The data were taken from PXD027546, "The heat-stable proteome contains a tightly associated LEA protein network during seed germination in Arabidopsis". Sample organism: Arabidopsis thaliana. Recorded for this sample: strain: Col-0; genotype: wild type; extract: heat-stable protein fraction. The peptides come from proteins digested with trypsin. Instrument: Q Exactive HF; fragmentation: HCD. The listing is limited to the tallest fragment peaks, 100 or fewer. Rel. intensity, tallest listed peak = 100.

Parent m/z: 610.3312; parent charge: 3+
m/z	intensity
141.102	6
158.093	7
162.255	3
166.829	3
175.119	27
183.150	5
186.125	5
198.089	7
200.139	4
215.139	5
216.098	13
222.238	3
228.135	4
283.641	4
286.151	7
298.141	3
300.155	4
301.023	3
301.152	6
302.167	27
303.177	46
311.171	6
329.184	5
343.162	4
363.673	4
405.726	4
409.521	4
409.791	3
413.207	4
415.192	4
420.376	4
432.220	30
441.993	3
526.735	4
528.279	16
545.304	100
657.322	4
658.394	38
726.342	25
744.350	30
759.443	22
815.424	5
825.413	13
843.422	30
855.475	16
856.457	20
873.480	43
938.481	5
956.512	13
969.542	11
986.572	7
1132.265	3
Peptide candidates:
* [+57.0215]-KDQVESVINTIIEGAR | 0.80
* K[+57.0215]DQVESVINTIIEGAR | 0.10
The site of the modification is ambiguous.
Protein: Nitrogen regulatory protein P-II homolog (GLB1, Q9ZST4) | Residues: 141-156 | Organism: Arabidopsis thaliana
Peak labels for the leading candidate: 545.304 is y5 | 303.177 is y3 | 873.480 is y8 | 658.394 is y6 | 843.422 is b7 | 432.220 is y4 | 744.350 is b6 | 175.119 is y1 | 726.342 is b6-H2O | 759.443 is y7 | 856.457 is y8-NH3 | 855.475 is y8-H2O | 528.279 is b4 | 825.413 is b7-H2O | 216.098 is int. NT | 956.512 is b8 | 969.542 is y9-NH3 | 286.151 is y3-NH3 | 986.572 is y9 | 158.093 is y1-NH3 | 198.089 is int. NT-H2O | 311.171 is int. INT-H2O | 301.152 is b2 | 815.424 is a7 | 329.184 is int. INT | 938.481 is b8-H2O | 215.139 is int. TI | 186.125 is b1 | 657.322 is b5 | 228.135 is int. QV | 300.155 is int. IEG | 415.192 is y4-NH3 | 363.673 is b6-H2O++ | 200.139 is int. QV-CO | 343.162 is int. DQV | 413.207 is b7-H2O++